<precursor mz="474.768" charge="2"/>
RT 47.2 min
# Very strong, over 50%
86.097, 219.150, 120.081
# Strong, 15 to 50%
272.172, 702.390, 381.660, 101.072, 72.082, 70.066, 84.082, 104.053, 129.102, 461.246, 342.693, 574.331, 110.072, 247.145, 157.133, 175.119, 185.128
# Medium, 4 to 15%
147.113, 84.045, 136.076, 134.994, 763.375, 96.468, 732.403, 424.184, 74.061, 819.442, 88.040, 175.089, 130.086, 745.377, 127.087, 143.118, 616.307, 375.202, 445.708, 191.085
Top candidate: FVQLTANR, probability 0.95
Calculated mass: 947.5189 Da
Intensity explained: 54%
Cleavages seen: 4 of 7
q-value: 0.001
Protein's organism: Pristionchus pacificus
Order not shown by the fragments: F1-V2, T5-N7
Annotation: V immonium = 72.082; T immonium = 74.061; Q-NH3 immonium = 84.045; L/I immonium = 86.097; Q immonium = 101.072; F immonium = 120.081; y1+ = 175.119; a2+ = 219.150; b2+ = 247.145; y6-H2O++ = 342.693; b3+ = 375.202; y4+ = 461.246; y5+ = 574.331; y6+ = 702.390

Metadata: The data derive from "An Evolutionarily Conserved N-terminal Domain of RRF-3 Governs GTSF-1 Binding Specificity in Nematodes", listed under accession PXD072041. The study's record names Caenorhabditis briggsae and Pristionchus pacificus. Experimental condition: material: whole animals (gravid adults); genotype: wild type; treatment: IgG control (rabbit IgG); time: adult; extract: immunoprecipitation. Protein cleavage by trypsin. Spectra were acquired by HCD fragmentation; the instrument was Q Exactive Plus.